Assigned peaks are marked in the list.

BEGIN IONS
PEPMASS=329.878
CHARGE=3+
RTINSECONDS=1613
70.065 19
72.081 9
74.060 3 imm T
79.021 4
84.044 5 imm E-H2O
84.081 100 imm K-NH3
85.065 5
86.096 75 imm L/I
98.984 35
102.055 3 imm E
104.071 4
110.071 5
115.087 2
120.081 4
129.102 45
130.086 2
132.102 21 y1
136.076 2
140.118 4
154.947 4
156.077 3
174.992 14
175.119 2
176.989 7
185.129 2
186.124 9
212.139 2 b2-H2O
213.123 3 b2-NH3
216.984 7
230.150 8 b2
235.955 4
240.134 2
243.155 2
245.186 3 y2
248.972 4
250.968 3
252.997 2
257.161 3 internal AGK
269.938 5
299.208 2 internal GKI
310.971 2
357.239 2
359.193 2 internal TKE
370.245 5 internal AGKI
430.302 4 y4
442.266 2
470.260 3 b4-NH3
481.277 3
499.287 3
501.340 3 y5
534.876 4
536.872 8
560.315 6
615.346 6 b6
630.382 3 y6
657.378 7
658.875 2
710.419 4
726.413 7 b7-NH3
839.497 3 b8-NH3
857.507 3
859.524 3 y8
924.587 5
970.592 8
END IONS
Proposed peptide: KTKEAGKIL
How sure: 99%
Formula: C44H82N12O13
Explained intensity: 50%
Bond coverage: 8 of 8
Protein match: Glutathione synthetase (GSS, P48637)
Protein positions: 172-180
Precursor neutral mass: 986.612 Da
Order not fixed by the main ion series: none

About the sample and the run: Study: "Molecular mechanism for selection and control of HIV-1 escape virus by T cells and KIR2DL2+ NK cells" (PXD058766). The study covers Homo sapiens and Human immunodeficiency virus 1. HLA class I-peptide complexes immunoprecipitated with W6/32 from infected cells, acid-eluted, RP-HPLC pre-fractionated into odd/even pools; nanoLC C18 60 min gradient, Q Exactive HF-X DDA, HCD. Sample conditions: strain: CD4.221-C*12:02; material: B lymphoblastoid cells; treatment: HIV-1 NL4-3 PolV472A infection; genotype: virus Pol V472A mutant; time: 3 days post infection; extract: HLA class I peptides (W6/32 immunoprecipitation); fraction: even fraction pool. The peptides under study were measured in the absence of a protease digestion step.